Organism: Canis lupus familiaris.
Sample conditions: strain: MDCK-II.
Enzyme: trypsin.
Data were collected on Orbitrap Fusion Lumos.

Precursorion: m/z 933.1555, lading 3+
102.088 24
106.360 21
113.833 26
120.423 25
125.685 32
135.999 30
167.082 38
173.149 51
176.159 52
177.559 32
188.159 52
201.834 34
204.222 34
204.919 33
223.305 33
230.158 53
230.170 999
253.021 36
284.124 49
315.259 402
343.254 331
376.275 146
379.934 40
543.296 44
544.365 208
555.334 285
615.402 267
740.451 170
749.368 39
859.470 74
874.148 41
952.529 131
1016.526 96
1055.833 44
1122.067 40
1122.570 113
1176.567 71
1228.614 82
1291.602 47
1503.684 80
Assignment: (tmt)-IPDPDAVK(tmt)PDDW(ox)DEDAPAK(tmt)
P(correct): 70%
Annotated peaks:
230.170,whole tag
315.259,a1
343.254,b1
555.334,b3
615.402,y4
544.365,y3
740.451,internal PDAVK(tmt)
376.275,y1
1503.684,y11
859.470,y6
1176.567,y8
284.124,internal PDA
1291.602,y9
1122.067,y16++